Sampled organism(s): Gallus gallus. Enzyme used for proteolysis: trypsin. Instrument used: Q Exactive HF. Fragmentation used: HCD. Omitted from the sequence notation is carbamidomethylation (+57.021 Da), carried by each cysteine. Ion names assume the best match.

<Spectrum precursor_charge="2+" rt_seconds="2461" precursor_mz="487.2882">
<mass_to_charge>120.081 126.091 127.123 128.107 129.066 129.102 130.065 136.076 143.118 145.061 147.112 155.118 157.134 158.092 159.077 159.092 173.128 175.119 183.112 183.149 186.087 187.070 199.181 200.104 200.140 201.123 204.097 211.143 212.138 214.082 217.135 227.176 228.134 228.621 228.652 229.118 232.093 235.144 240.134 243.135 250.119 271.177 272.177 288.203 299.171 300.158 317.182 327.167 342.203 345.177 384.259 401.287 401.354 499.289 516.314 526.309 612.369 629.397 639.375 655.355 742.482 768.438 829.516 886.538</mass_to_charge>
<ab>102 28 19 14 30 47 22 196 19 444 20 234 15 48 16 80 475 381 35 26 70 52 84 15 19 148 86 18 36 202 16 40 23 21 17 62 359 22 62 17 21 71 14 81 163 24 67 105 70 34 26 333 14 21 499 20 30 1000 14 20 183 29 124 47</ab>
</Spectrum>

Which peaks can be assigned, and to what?
175.119 y1; 288.203 y2; 401.287 y3; 516.314 y4; 629.397 y5; 742.482 y6; 829.516 y7; 886.538 y8; 145.061 b2; 232.093 b3; 345.177 b4; 158.092 y1-NH3; 271.177 y2-NH3; 384.259 y3-NH3; 499.289 y4-NH3; 612.369 y5-NH3; 214.082 b3-H2O; 327.167 b4-H2O; 204.097 a3; 317.182 a4; 173.128 internal SI-CO; 183.112 internal SI-H2O; 199.181 internal IL-CO; 201.123 internal SI; 227.176 internal IL; 229.118 internal LD; 342.203 internal ILD

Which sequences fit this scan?
- SGSILDLLR, confident

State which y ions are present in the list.
y1, y2, y3, y4, y5, y6, y7 and y8.

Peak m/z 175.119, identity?
mz=175.119; ion=y1; description=the last residue (R), charge 1+